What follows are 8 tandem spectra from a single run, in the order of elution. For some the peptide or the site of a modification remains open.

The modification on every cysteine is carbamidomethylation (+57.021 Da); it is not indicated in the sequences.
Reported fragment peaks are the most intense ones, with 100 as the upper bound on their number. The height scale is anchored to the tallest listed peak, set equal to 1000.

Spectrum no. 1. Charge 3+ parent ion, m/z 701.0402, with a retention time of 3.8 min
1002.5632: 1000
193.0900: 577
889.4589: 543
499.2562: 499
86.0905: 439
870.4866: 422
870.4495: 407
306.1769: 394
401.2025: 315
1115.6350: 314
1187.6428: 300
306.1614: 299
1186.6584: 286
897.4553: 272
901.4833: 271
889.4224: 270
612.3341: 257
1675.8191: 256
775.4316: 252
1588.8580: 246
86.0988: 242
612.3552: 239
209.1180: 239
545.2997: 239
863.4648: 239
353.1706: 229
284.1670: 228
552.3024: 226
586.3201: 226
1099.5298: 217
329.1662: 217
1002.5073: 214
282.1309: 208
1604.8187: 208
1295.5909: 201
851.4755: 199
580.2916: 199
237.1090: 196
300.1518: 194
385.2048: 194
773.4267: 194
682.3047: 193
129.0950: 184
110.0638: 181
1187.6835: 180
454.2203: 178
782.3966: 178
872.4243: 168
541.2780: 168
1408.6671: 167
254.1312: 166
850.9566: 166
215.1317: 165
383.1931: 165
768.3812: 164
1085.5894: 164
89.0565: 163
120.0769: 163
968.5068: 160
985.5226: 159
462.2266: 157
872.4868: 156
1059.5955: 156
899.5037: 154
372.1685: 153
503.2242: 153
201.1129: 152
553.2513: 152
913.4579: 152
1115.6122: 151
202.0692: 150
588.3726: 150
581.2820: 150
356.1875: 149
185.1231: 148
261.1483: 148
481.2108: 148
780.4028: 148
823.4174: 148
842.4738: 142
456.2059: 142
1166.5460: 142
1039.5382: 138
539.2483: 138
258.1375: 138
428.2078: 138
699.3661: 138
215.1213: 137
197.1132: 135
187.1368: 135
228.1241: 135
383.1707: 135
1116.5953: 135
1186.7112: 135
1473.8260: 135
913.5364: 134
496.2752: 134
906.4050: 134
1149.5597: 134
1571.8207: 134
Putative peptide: ADLTLNSSLAILNYLNTHK, probability 99%
PTMs: none | Monoisotopic mass: 2100.1215 Da
Annotation: 284.1670 is y2; 499.2562 is y4; 612.3552 is y5; 889.4589 is y7; 1115.6122 is y9; 1186.6584 is y10; 1473.8260 is y13; 850.9566 is y15^2; 901.4833 is y16^2; 300.1518 is b3; 401.2025 is b4; 872.4243 is y7-NH3; 985.5226 is y8-NH3; 383.1931 is b4-H2O; 496.2752 is b5-H2O; 897.4553 is b9-H2O; 968.5068 is b10-H2O; 86.0988 is Imm-L/I

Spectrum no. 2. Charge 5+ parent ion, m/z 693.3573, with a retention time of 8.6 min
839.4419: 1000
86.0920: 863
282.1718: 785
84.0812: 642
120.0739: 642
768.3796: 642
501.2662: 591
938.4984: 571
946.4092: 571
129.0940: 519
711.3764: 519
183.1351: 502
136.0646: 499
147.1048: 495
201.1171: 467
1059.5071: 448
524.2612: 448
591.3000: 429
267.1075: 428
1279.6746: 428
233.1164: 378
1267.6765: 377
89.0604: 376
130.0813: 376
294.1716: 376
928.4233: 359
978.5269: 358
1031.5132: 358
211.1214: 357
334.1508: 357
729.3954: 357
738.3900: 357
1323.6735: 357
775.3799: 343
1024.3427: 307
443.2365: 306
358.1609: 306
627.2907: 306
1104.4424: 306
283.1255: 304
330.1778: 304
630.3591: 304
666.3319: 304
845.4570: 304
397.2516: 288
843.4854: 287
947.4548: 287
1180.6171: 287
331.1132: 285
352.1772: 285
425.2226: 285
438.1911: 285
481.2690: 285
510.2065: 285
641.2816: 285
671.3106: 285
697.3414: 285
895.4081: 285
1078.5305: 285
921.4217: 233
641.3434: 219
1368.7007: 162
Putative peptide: ANGRAPYTDLPIAVLVNGGSASASEIVAGALQDHK, probability 60%
Annotation: 711.3764 is y6; 839.4419 is y8; 938.4984 is y9; 1180.6171 is y11; 1267.6765 is y12; 1059.5071 is b10; 947.4548 is y20-NH3^2; 928.4233 is b9-H2O; 1323.6735 is b13-NH3; 84.0812 is Imm-K-NH3

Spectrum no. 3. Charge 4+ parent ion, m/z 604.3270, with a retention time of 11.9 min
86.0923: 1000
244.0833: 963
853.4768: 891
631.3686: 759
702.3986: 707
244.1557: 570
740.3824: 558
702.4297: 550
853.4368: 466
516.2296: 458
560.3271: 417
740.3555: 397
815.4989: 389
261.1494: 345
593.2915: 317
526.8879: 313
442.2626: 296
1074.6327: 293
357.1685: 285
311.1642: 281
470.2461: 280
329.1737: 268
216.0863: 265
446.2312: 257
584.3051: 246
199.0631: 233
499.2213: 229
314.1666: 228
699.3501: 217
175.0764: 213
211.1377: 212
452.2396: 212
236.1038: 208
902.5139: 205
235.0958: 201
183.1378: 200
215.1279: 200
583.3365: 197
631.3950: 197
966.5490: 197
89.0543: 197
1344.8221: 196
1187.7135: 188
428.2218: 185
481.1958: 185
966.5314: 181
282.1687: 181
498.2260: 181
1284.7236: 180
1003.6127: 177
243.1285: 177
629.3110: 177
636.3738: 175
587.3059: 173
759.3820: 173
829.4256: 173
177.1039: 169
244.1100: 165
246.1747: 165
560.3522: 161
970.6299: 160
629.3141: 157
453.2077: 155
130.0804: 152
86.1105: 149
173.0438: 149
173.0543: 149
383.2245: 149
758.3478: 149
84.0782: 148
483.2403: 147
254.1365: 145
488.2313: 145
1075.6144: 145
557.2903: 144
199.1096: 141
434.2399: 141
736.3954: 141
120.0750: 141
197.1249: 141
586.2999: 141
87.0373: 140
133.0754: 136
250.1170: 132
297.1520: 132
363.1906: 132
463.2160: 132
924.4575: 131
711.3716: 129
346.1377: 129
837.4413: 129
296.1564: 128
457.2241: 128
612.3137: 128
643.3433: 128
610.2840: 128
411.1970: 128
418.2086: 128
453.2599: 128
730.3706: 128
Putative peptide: SSGQGVIEALSTPLATSLAASNLVK, probability 90%
PTMs: none | Monoisotopic mass: 2413.3064 Da
Annotation: 246.1747 is y2; 560.3271 is y5; 631.3686 is y6; 702.3986 is y7; 815.4989 is y8; 902.5139 is y9; 1074.6327 is y11; 1187.7135 is y12; 1284.7236 is y13; 516.2296 is b6; 629.3141 is b7; 758.3478 is b8; 498.2260 is b6-H2O; 499.2213 is b6-NH3; 740.3555 is b8-H2O; 924.4575 is b10-H2O; 730.3706 is a8

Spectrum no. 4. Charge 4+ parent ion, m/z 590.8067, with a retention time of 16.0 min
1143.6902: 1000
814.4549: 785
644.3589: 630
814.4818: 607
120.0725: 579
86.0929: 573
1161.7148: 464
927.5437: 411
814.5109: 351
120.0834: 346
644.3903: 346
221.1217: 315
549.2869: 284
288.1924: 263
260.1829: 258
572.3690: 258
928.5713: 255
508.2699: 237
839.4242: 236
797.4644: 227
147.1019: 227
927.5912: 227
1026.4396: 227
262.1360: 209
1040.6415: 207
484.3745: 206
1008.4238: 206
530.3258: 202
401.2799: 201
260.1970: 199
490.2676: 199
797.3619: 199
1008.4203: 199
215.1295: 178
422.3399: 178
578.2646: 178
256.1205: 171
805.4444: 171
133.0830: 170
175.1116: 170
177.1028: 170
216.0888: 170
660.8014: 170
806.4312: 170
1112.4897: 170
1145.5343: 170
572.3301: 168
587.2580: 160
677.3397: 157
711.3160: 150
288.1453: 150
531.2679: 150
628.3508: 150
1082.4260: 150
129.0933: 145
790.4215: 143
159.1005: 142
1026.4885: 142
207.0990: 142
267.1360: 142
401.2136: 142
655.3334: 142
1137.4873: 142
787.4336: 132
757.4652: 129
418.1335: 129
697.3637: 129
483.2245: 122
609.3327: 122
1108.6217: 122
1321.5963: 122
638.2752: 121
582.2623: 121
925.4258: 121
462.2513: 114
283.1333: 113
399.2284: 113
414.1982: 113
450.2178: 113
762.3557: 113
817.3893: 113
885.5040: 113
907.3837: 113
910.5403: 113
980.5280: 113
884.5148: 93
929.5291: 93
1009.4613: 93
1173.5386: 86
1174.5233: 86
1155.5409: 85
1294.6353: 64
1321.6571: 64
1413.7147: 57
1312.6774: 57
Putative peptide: TNATHSNAQTFFILGINEILR, probability 99%
PTMs: none | Monoisotopic mass: 2359.2284 Da
Annotation: 401.2799 is y3; 530.3258 is y4; 757.4652 is y6; 814.4818 is y7; 927.5437 is y8; 1040.6415 is y9; 797.3619 is b8; 925.4258 is b9; 1026.4396 is b10; 1173.5386 is b11; 587.2580 is b11^2; 660.8014 is b12^2; 797.4644 is y7-NH3; 399.2284 is y7-NH3^2; 910.5403 is y8-NH3; 907.3837 is b9-H2O; 578.2646 is b11-H2O^2; 1145.5343 is a11; 120.0834 is Imm-F

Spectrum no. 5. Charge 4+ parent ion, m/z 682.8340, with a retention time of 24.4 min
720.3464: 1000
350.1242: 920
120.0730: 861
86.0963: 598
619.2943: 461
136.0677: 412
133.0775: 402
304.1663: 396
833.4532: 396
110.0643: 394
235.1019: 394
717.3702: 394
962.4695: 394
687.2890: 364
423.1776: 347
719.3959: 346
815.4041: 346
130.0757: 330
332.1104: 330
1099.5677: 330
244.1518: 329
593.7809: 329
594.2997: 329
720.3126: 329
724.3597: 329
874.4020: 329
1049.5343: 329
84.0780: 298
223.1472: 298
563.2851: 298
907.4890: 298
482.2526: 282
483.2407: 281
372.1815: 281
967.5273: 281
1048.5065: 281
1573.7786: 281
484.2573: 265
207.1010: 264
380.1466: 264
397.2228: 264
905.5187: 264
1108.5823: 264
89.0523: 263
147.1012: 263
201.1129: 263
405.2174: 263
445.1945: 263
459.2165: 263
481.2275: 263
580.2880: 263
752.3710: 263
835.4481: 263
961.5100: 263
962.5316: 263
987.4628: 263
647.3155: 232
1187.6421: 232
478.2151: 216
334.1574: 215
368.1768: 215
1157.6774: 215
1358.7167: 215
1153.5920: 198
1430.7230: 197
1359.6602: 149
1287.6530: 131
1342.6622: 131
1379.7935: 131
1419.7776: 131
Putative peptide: FSDIKGTWNHIAYSFGALTHGMFK, probability 90%
PTMs: none | Monoisotopic mass: 2727.3268 Da
Annotation: 482.2526 is y4; 619.2943 is y5; 720.3464 is y6; 833.4532 is y7; 961.5100 is y9; 1108.5823 is y10; 593.7809 is b10^2; 86.0963 is Imm-L/I

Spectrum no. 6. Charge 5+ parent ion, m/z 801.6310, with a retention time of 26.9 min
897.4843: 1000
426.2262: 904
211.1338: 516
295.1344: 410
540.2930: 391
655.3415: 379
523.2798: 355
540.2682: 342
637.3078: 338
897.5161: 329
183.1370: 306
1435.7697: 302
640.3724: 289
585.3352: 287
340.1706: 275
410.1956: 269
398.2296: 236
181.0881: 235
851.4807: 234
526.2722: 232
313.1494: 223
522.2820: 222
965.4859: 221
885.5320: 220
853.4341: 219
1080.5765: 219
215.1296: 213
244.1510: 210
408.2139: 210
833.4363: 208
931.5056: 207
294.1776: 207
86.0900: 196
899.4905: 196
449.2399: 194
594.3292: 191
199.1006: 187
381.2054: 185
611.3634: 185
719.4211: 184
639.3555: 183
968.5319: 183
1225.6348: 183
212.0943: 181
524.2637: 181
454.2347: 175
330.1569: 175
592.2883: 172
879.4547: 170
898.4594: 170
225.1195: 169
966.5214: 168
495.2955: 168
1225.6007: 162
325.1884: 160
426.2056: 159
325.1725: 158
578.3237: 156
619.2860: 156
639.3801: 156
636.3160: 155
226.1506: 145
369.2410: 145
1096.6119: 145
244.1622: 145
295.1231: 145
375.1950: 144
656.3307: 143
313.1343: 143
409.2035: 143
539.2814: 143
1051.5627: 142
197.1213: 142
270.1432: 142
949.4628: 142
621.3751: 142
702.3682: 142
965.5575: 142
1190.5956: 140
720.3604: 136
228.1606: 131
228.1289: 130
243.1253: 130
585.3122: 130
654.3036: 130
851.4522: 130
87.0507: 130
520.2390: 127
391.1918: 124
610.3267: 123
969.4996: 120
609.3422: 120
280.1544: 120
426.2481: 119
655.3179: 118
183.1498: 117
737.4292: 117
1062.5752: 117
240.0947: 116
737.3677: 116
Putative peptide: ELSPLVPATGTLNPTLNPTLNPTLNPLEQAPTNPLMPK, probability 60%
Annotation: 244.1622 is y2; 585.3352 is y5; 897.4843 is y8; 449.2399 is y8^2; 968.5319 is y9; 1225.6348 is y11; 1435.7697 is y13; 540.2930 is b5; 639.3801 is b6; 225.1195 is b2-H2O; 409.2035 is b4-H2O; 522.2820 is b5-H2O

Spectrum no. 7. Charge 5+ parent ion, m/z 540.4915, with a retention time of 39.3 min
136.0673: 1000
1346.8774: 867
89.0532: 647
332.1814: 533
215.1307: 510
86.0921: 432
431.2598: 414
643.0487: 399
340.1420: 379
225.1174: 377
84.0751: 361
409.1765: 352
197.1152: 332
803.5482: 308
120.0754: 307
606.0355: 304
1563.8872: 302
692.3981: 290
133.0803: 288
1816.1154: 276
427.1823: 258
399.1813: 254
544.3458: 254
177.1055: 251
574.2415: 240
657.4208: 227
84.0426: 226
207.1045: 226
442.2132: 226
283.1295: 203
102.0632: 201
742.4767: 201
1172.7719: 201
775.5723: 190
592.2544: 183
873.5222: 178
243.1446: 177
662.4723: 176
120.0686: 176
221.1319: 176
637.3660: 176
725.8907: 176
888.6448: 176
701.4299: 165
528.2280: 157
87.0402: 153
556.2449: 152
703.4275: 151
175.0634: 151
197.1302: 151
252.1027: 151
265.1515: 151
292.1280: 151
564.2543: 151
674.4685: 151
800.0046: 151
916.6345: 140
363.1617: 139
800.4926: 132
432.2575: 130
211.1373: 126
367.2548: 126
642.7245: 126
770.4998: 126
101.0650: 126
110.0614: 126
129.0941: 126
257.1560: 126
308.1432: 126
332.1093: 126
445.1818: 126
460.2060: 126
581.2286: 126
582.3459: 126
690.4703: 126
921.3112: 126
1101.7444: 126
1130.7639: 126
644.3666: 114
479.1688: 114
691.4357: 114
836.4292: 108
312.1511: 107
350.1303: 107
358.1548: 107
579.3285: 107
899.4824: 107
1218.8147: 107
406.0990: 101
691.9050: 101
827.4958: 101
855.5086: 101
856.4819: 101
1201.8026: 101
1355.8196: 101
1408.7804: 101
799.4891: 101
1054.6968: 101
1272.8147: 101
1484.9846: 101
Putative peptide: EIDSFYQAFNHPLRPLLLIVGGAK, probability 90%
PTMs: none | Monoisotopic mass: 2697.4643 Da
Annotation: 431.2598 is y5; 544.3458 is y6; 657.4208 is y7; 770.4998 is y8; 1346.8774 is y13; 742.4767 is y14^2; 799.4891 is y15^2; 582.3459 is y16^3; 1816.1154 is y17; 606.0355 is y17^3; 358.1548 is b3; 445.1818 is b4; 592.2544 is b5; 101.0650 is y2-NH3^2; 225.1174 is b2-H2O; 340.1420 is b3-H2O; 427.1823 is b4-H2O; 574.2415 is b5-H2O; 84.0426 is Imm-E-H2O

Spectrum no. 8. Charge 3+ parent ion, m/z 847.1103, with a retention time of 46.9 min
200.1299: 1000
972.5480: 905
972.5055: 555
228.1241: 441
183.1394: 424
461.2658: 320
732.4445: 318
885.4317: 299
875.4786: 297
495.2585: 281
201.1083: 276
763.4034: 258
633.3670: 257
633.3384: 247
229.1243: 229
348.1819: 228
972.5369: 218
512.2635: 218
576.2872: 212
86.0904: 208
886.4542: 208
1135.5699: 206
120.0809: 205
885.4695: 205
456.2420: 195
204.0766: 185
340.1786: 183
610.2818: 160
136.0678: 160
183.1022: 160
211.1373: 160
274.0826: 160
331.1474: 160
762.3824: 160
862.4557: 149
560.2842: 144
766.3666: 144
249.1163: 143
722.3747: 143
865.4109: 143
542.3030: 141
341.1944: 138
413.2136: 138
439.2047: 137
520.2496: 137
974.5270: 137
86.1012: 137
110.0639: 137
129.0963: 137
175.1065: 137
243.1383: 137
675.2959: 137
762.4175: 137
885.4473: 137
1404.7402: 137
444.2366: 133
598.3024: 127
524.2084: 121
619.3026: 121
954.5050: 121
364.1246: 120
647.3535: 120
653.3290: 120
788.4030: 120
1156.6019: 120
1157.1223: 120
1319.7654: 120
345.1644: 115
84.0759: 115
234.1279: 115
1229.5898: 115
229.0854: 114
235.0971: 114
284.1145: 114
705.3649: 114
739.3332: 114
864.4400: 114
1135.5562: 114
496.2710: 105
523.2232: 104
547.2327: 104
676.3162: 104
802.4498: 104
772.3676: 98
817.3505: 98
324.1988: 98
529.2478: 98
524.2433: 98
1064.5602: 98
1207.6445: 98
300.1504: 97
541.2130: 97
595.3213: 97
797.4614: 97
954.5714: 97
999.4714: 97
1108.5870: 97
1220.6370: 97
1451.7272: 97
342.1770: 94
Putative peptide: NIIDFFNKPMLAYPIETALNSK, probability 90%
PTMs: none | Monoisotopic mass: 2538.3192 Da
Annotation: 348.1819 is y3; 461.2658 is y4; 633.3670 is y6; 875.4786 is y8; 972.5369 is y9; 1156.6019 is y20^2; 456.2420 is b4; 864.4400 is b7; 1220.6370 is b10; 1404.7402 is b12; 444.2366 is y4-NH3; 974.5270 is b8-H2O; 120.0809 is Imm-F

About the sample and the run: The sample: organism: Helicobacter pylori. Proteins were proteolysed with trypsin.